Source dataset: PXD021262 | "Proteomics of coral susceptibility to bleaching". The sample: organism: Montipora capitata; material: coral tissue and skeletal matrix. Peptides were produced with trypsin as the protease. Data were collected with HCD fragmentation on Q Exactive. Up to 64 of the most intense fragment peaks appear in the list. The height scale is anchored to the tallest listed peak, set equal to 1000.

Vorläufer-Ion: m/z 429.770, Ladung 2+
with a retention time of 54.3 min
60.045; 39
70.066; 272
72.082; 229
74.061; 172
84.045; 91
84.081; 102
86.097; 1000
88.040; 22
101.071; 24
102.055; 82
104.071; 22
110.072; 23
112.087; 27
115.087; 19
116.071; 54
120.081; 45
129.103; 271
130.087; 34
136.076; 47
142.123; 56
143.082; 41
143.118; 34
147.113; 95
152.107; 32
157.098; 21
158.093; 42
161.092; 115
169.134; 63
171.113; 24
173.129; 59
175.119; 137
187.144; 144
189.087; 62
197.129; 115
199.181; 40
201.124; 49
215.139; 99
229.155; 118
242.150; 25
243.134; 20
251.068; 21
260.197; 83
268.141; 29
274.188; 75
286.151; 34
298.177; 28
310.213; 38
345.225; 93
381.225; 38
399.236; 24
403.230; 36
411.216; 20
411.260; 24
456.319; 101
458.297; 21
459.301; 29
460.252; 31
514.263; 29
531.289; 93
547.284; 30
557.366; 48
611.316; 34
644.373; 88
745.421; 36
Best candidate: TSITPVLK - 30%; or TLSSIPLK - 30%; or SLTPLSLK - 10%; or none of these - 30%
More than one peptide fits the precursor and some of the fragments.
Neutral mass: 857.525 Da
Ion assignments (top candidate): y1 +K (147.113); y2 +L (260.197); y4 +PV (456.319); y5 +T (557.366); b2 +TS (189.087); y1-H2O (129.103); y1-NH3 (130.087); a1 (74.061); a2 (161.092); internal PV-CO (169.134); internal SI-CO (173.129); internal IT-CO (187.144); internal PV (197.129); internal SI (201.124); internal IT (215.139); internal TPV (298.177); internal PVL (310.213); internal ITPV (411.260); Imm-S (60.045); Imm-P (70.066); Imm-V (72.082); Imm-K-NH3 (84.081); Imm-L/I (86.097)